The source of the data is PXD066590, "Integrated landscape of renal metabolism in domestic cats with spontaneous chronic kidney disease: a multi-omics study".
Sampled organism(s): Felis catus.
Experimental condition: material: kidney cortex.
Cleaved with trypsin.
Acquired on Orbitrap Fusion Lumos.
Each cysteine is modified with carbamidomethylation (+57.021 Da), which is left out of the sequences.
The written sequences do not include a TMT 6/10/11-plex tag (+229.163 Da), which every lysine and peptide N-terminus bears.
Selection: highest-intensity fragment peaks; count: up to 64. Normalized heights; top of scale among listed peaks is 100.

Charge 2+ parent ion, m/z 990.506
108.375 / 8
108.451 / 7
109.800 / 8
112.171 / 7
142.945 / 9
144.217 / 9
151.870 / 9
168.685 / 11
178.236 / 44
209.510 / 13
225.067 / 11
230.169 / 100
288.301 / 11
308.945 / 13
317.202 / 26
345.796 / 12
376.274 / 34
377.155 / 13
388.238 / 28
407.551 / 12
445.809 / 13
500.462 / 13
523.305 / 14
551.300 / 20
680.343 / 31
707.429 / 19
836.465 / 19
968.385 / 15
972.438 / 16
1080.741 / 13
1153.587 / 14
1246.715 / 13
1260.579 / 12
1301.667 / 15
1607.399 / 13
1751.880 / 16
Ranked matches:
  SAYEFSETESMLK [0.99]
Modifications: only the fixed ones; Bonds covered: 8 of 12; Protein match: Leukotriene A(4) hydrolase (LTA4H, A0ABI7XWI5); Species: Felis catus; Order not fixed by the main ion series: S6-T8, S10-L12
Assignments: 230.169: intact tag; 376.274: y1; 680.343: b4; 388.238: b2; 317.202: b1; 551.300: b3; 836.465: y5; 707.429: y4; 1153.587: y8; 523.305: a3